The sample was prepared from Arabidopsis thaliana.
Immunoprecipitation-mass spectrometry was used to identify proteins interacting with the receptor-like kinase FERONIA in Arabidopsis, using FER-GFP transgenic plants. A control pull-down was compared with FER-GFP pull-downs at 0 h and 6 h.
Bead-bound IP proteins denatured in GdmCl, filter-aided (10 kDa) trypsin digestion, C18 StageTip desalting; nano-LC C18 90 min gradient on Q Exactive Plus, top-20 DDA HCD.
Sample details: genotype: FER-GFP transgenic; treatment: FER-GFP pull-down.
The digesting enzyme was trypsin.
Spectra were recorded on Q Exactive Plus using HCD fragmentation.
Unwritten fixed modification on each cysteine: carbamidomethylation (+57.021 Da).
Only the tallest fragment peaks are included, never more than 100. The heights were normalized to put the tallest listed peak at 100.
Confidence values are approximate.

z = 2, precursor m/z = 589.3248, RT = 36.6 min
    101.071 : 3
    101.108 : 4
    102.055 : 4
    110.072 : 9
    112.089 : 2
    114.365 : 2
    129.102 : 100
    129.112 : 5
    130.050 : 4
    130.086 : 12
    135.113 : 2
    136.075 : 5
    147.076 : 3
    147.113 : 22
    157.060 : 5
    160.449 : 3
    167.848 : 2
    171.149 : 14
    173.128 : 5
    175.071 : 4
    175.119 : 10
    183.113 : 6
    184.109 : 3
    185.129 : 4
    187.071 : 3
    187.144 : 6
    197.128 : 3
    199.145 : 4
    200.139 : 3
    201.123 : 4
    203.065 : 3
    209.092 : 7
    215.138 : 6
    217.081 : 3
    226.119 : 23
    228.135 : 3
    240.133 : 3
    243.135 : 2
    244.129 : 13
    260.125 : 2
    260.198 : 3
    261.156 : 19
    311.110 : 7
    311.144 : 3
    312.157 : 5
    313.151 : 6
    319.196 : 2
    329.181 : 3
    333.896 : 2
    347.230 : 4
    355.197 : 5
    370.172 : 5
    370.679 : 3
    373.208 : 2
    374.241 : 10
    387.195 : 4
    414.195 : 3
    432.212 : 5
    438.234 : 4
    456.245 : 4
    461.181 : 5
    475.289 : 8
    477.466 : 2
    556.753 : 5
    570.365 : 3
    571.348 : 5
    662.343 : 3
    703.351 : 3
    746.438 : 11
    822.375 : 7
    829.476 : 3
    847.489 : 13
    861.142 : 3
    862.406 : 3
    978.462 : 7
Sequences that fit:
1. SDKTGTLTLNK, probability 99%
Modified residues: none
Chemical formula: C49H88N14O19
Mass error: +0.0 ppm
Matched intensity: 51%
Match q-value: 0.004
Termini: one end was not made by the enzyme
Stretches of unproven order: S1-D2, G5-L7
Labelled peaks: 101.108 [K immonium], 129.102 [y1-H2O], 130.086 [y1-NH3], 147.113 [y1], 175.071 [a2], 203.065 [b2], 244.129 [y2-NH3], 260.125 [TGT internal], 261.156 [y2], 313.151 [b3-H2O], 329.181 [TLN internal], 373.208 [TGTL internal], 374.241 [y3], 414.195 [b4-H2O], 432.212 [b4], 475.289 [y4], 570.365 [y5-H2O], 571.348 [y5-NH3], 703.351 [b7], 746.438 [y7], 829.476 [y8-H2O], 847.489 [y8]